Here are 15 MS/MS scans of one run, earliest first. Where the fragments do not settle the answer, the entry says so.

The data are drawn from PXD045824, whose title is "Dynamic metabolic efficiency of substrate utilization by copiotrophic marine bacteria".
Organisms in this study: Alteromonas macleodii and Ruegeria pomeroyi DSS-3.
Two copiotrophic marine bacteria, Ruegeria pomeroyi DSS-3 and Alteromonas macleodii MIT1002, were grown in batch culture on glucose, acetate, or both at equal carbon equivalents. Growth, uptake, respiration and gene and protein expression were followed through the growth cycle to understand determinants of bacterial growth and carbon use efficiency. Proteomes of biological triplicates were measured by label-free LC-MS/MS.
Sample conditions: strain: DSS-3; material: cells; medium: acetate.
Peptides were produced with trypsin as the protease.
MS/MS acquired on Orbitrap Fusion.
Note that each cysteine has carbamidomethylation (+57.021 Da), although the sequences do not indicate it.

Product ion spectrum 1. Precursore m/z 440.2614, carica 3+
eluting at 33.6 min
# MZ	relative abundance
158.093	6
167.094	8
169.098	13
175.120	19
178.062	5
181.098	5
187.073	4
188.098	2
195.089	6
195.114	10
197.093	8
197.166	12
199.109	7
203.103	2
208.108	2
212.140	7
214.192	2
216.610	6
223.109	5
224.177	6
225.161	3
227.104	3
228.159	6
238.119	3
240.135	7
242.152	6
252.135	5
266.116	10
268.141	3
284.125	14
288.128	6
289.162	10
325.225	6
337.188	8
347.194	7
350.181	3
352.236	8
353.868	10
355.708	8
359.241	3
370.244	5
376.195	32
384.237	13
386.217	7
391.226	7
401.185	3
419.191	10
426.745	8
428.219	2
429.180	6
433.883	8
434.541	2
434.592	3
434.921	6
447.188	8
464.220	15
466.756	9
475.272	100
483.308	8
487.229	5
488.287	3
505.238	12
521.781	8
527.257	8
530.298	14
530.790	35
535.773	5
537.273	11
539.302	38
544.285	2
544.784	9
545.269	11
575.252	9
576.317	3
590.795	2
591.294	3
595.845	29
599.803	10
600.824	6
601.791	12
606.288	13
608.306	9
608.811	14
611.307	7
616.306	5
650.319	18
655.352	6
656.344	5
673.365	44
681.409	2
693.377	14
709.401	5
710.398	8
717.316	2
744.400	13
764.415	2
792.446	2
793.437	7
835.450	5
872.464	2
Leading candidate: no peptide assigned
Several fragments fit a peptide of similar m/z: VQRVPETESGGR (3+), giving y(1) 175.120, y(3) 289.162, y(4) 376.195, b(3) 384.237, y(5) 505.238, y(6) 606.288, b(6) 709.401

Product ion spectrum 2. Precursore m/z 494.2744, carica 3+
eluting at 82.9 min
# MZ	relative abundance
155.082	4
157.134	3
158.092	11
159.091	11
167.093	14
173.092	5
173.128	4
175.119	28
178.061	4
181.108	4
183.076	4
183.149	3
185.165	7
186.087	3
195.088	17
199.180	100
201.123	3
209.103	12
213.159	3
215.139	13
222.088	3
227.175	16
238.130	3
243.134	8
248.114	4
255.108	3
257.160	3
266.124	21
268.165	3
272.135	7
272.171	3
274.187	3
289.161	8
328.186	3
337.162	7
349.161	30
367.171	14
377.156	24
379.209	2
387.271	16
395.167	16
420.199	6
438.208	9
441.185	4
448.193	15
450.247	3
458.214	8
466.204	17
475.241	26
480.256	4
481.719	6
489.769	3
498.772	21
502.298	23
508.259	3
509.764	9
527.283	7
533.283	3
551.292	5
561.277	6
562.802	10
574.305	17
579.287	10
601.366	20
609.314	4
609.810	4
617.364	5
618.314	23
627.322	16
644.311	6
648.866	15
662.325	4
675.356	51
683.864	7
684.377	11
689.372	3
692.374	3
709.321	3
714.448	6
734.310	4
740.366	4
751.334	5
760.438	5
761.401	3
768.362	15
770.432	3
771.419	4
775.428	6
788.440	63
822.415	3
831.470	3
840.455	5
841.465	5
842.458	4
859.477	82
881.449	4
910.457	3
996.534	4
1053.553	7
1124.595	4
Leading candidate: LIEAGHALTVWNR at M+1
Confidence: probable, 90%
Theoretical neutral mass: 1478.7994 Da
Fragment ions:
199.180	a(2)
859.477	y(7)
788.440	y(6)
675.356	y(5)
175.119	y(1)
475.241	y(3)
618.314	y(11)-H2O^2
266.124	int AGH
498.772	y(8)^2
574.305	y(4)
195.088	int GH
627.322	y(11)^2
395.167	int EAGH
227.175	b(2)
167.093	int GH-CO
215.139	int LT
209.103	int HA
159.091	imm(W)
158.092	y(1)-NH3
562.802	y(10)^2
289.161	y(2)
243.134	int IE
458.214	y(3)-NH3
337.162	int AGHA
683.864	y(12)^2
527.283	y(9)^2
272.135	y(2)-NH3
1053.553	y(9)
841.465	y(7)-H2O
1124.595	y(10)
181.108	int HA-CO
842.458	y(7)-NH3
996.534	y(8)
173.128	int TV-CO
771.419	y(6)-NH3
201.123	int TV
770.432	y(6)-H2O
489.769	y(8)-H2O^2
692.374	b(7)
379.209	int GHAL
Probably co-isolated: NAAREPEIVDLVR (3+), giving b(2) 186.087, y(2) 274.187, y(3) 387.271, y(4) 502.298, y(5) 601.366, y(6) 714.448, b(7) 768.362, b(8) 881.449

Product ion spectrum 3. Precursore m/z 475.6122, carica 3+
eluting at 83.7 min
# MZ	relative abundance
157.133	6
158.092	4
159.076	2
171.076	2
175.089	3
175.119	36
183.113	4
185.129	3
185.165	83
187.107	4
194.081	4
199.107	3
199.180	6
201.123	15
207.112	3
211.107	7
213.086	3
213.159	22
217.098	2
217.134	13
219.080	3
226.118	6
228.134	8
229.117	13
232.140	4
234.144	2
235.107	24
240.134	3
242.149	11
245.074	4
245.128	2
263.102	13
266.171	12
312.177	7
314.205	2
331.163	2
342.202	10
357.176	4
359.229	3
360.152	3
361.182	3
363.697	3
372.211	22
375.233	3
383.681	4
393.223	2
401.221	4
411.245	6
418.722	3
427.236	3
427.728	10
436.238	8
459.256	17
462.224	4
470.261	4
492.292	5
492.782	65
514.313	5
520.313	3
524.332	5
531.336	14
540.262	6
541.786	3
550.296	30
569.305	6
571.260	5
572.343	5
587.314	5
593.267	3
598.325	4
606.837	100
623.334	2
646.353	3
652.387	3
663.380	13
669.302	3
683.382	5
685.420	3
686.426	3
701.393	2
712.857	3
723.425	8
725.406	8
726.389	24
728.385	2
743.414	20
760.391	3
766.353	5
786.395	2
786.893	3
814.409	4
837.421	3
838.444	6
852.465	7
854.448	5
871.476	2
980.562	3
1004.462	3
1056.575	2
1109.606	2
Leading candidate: unidentified
Several fragments fit a peptide of similar m/z: VQPFDEAEKEAQLVHR (4+), giving y(1) 175.119, b(2) 228.134, y(2) 312.177, y(3) 411.245, y(4) 524.332, y(5) 652.387, y(6) 723.425, y(7) 852.465, y(8) 980.562, y(9) 1109.606

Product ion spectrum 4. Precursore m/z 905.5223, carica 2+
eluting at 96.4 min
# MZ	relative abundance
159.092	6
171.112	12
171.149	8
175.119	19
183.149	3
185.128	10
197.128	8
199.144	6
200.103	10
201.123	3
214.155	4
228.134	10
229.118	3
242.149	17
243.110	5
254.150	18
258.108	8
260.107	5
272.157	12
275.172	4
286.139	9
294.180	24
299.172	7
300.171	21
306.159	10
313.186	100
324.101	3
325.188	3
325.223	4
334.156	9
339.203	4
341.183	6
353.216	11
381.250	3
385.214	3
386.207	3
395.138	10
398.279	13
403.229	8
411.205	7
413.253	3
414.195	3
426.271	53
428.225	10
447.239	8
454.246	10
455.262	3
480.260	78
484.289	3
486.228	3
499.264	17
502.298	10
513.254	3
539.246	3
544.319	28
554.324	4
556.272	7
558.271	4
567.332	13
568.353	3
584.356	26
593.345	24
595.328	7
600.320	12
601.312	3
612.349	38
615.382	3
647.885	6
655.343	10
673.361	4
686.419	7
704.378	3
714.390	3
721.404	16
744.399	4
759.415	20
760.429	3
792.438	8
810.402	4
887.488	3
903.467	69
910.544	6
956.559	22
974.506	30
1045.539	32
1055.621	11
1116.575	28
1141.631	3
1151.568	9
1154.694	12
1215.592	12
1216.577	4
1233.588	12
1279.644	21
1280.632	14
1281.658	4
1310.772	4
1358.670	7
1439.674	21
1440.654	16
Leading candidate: unassigned
Several fragments fit a peptide of similar m/z: AAVQEGVVVGGGVALVQAGK (2+), giving b(3) 242.149, y(3) 275.172, y(4) 403.229, y(5) 502.298, b(6) 556.272, y(6) 615.382, b(7) 655.343, y(7) 686.419, y(11) 956.559, y(12) 1055.621, y(13) 1154.694, y(15) 1310.772

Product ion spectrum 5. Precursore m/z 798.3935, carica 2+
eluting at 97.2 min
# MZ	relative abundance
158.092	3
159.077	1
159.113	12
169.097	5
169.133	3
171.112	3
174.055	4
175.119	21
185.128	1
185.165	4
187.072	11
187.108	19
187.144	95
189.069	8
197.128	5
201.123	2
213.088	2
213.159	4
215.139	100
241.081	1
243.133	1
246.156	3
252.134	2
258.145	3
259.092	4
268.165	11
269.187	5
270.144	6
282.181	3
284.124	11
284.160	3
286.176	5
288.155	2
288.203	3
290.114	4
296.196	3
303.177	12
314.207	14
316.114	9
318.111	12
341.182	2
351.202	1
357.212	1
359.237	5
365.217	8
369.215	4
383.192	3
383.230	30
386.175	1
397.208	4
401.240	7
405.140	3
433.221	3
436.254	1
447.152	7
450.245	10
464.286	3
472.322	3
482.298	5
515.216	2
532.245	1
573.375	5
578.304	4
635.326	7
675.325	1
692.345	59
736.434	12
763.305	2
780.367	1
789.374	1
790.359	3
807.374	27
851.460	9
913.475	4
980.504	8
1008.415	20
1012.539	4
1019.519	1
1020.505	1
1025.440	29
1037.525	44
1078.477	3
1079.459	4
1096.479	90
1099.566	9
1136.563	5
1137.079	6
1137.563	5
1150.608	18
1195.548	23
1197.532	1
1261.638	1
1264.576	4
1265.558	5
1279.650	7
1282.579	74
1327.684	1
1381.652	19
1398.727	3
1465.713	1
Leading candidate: no peptide assigned
Several fragments fit a peptide of similar m/z: MGEELGEDYTIALR (2+), giving y(1) 175.119, b(2) 189.069, y(2) 288.203, b(3) 318.111, y(3) 359.237, b(4) 447.152, y(4) 472.322, y(5) 573.375, y(6) 736.434, y(7) 851.460, y(8) 980.504, y(9) 1037.525, y(10) 1150.608, y(11) 1279.650, y(13) 1465.713

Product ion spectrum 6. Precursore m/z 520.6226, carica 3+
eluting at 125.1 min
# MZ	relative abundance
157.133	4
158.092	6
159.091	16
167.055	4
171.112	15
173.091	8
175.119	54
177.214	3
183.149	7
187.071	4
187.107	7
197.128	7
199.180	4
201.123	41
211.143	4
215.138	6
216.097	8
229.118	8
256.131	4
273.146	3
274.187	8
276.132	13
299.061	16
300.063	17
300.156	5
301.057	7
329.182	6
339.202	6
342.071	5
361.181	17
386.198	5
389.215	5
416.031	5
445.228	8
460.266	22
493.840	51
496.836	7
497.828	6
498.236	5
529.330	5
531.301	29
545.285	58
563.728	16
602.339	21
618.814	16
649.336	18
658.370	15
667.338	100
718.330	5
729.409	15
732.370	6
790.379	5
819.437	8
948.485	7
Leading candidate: FQLLETVALPCLR
Confidence: favoured, 75%
Fragment ions:
545.285	y(4)
175.119	y(1)
658.370	y(5)
729.409	y(6)
276.132	b(2)
158.092	y(1)-NH3
389.215	b(3)
273.146	y(4)^2

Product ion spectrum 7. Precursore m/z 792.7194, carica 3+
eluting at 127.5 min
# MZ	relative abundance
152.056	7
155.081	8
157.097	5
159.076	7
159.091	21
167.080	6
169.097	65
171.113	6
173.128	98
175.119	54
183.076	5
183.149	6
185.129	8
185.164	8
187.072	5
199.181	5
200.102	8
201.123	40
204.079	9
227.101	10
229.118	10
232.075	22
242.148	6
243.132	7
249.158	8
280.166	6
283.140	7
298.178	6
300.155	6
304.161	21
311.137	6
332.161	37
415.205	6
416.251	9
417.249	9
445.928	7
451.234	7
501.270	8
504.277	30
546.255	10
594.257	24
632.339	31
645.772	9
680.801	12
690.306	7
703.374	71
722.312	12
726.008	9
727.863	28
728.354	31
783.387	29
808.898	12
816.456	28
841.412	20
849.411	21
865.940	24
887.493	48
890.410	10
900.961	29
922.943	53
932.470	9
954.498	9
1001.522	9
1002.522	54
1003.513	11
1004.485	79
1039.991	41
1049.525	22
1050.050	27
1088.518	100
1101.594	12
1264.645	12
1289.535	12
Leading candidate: none found

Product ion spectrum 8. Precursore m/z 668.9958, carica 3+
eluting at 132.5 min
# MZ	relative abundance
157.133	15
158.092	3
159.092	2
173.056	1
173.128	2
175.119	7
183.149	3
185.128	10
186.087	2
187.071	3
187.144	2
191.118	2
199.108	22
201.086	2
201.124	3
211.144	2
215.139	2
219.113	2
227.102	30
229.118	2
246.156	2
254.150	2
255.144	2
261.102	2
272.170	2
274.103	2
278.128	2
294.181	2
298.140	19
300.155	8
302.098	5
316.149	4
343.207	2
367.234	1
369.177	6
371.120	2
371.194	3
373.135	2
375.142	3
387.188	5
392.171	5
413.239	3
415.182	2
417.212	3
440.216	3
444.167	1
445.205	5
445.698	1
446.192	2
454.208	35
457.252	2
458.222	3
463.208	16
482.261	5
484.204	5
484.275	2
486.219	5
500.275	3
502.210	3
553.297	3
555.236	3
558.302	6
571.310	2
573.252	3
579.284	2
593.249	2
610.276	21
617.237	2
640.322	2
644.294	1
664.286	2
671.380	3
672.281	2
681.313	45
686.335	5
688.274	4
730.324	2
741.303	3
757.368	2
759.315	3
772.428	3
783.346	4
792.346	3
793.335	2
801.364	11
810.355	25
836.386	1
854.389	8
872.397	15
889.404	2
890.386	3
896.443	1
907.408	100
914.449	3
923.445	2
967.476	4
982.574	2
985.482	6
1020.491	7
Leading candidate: unassigned

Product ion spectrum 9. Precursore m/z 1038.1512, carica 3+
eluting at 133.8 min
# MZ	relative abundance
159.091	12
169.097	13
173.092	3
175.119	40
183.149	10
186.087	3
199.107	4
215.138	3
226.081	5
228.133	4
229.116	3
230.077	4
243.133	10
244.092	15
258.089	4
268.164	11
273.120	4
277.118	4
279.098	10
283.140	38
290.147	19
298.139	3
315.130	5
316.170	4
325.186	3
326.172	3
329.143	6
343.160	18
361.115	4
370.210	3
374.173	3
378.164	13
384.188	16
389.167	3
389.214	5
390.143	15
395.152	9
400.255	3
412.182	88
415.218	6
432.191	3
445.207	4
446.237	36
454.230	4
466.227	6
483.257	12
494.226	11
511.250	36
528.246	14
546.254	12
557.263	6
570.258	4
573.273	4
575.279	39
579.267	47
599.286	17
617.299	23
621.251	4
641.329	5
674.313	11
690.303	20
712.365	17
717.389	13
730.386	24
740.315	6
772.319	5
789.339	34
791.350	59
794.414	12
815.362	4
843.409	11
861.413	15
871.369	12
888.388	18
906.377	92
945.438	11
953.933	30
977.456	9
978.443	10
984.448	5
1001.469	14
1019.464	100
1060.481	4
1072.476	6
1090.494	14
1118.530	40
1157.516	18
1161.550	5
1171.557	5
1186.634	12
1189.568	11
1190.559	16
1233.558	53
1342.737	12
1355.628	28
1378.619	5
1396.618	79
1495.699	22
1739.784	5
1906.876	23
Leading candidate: no reliable match

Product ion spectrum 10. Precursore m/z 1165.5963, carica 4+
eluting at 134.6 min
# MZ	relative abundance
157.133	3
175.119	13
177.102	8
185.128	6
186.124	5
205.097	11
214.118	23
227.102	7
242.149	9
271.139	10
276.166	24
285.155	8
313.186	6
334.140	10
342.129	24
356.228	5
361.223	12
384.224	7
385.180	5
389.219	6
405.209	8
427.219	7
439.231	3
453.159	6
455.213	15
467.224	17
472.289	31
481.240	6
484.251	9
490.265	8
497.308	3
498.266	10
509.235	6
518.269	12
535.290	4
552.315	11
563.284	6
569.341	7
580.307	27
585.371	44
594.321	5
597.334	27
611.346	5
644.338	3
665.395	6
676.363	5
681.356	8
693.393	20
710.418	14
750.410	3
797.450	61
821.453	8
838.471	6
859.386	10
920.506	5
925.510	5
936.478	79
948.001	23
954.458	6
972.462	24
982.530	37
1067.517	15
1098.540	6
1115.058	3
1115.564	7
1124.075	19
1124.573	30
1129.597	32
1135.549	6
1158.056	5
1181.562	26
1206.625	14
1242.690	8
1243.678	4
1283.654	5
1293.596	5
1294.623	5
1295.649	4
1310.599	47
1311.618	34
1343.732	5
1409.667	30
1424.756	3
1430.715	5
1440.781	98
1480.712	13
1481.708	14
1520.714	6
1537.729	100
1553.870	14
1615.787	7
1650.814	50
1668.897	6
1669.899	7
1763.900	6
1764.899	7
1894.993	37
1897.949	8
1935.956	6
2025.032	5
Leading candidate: unassigned

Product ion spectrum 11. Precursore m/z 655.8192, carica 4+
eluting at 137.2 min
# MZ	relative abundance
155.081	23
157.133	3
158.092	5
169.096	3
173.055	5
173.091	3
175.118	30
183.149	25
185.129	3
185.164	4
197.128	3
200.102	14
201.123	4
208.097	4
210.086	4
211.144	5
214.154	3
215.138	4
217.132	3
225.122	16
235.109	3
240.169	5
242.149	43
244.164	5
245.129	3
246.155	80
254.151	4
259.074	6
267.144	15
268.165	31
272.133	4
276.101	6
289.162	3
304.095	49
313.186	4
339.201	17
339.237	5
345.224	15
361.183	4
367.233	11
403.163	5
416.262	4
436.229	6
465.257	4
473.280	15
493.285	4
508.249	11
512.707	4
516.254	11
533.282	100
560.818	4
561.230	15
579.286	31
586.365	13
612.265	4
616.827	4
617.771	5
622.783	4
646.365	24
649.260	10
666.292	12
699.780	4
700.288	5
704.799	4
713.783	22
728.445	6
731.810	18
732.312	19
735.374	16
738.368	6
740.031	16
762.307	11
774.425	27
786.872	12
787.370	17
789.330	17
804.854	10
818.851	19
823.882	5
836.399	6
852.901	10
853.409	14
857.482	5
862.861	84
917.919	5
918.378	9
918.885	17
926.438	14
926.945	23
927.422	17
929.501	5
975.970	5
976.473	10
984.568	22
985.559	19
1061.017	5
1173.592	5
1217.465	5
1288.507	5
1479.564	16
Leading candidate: no peptide assigned

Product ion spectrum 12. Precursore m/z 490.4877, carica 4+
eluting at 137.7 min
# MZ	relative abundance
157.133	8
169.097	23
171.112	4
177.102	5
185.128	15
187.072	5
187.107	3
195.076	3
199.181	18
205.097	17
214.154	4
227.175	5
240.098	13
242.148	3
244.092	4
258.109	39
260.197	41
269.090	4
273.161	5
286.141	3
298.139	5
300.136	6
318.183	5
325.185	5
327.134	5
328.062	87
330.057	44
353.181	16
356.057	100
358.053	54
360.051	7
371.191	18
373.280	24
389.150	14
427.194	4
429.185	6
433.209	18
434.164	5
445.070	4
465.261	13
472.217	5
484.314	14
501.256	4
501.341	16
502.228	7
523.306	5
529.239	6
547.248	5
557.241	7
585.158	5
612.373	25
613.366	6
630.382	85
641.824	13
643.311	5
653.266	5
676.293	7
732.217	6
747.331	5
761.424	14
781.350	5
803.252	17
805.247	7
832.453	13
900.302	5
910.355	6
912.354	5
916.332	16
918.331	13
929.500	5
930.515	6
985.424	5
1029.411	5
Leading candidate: no confident match

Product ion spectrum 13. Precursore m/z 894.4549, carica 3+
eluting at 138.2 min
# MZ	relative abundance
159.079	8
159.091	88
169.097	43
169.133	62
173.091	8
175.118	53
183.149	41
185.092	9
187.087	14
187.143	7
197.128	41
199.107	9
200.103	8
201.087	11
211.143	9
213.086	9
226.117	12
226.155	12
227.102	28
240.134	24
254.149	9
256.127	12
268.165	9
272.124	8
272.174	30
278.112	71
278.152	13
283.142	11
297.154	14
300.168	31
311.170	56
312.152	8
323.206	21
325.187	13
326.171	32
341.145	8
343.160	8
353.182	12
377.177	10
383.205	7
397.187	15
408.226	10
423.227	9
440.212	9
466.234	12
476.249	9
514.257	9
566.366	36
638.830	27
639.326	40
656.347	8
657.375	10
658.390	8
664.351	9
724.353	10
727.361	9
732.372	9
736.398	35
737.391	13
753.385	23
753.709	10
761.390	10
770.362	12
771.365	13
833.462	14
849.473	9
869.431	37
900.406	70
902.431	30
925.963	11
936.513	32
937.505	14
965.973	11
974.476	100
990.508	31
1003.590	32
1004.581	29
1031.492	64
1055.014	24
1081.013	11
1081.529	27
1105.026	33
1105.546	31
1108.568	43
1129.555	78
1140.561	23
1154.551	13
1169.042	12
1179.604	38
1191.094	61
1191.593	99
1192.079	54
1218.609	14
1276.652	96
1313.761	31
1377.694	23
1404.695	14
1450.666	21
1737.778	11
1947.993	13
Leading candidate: no peptide assigned

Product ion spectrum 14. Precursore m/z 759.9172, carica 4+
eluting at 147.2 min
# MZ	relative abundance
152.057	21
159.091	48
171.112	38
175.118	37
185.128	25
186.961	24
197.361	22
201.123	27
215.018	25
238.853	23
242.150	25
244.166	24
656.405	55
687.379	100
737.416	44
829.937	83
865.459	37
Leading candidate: no reliable match

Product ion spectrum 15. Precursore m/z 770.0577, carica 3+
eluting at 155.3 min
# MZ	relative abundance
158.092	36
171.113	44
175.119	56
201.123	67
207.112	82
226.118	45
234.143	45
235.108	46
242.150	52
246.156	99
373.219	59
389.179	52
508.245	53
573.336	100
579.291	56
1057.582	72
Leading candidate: SFTATDDVTITVDGNVVSITPR
Confidence: probable, 90%
Theoretical neutral mass: 2307.1594 Da
Source protein: Large ribosomal subunit protein uL6 (rplF, Q5LW43)
Position in protein: 34-55
Fragment ions:
573.336	y(5)
207.112	a(2)
201.123	int VT
373.219	y(3)
175.119	y(1)
508.245	b(5)
389.179	b(4)-H2O
235.108	b(2)
158.092	y(1)-NH3